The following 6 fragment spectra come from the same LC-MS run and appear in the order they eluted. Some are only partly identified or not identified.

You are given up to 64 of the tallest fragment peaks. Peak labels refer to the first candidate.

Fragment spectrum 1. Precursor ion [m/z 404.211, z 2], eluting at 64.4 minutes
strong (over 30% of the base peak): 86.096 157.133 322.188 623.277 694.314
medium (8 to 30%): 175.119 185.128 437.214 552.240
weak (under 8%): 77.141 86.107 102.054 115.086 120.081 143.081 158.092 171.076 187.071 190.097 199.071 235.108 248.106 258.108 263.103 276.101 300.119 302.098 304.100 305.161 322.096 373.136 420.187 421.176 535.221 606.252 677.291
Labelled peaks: none made
Putative IDs: no peptide assigned
Neutral mass: 806.407 Da

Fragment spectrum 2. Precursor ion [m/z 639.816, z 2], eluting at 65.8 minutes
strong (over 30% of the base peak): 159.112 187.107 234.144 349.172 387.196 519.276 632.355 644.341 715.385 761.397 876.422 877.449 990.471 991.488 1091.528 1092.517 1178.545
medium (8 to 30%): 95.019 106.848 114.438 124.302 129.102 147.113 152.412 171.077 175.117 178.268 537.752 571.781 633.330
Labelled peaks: none made
Putative IDs: no peptide assigned
Neutral mass: 1277.617 Da

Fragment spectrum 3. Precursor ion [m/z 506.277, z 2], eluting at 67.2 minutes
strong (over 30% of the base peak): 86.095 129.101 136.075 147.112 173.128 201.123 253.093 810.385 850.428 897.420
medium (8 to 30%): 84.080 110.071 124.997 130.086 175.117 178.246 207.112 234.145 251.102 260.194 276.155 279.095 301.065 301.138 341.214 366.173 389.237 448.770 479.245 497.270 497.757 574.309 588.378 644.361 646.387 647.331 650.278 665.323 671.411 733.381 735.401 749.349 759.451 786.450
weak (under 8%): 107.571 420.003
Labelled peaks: 147.112 is y1 +K; 234.145 is y2 +S; 646.387 is y6; 759.451 is y7 +L; 448.770 is y8(2+) +H; 253.093 is b2 +DH; 366.173 is b3 +L; 665.323 is b6 +IDA; 129.101 is y1-18; 130.086 is y1-17; 201.123 is y4-17(2+); 497.270 is prec-18(2+); 497.757 is prec-17(2+); 84.080 is immonium K-17; 86.095 is immonium L/I; 110.071 is immonium H
Putative IDs:
  DHLIDAISK	highly likely, 85%
Share of listed intensity explained: 42%; Neutral mass: 1010.539 Da

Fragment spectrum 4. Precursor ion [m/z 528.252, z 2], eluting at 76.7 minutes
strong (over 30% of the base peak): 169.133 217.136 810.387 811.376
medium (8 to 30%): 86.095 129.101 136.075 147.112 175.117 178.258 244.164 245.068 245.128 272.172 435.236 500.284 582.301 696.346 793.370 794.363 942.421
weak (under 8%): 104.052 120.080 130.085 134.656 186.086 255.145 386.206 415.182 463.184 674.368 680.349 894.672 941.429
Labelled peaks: none made
Putative IDs: unknown
Neutral mass: 1054.489 Da

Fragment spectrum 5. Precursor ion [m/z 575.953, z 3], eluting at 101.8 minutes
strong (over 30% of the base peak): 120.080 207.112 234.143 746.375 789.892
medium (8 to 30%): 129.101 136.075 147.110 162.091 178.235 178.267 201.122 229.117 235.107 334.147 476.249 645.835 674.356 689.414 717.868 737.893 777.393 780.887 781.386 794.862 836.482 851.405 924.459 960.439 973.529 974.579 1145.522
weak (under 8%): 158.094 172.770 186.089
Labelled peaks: none made
Putative IDs: no confident match
Neutral mass: 1724.837 Da

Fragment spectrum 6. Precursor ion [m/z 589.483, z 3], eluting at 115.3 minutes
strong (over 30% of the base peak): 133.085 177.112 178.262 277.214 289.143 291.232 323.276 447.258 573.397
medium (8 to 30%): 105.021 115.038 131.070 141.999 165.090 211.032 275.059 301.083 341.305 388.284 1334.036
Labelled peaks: none made
Putative IDs: none found
Neutral mass: 1765.427 Da

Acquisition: Experimental condition: organism: Saccharomyces cerevisiae. The digestion used trypsin. Frag. method: HCD.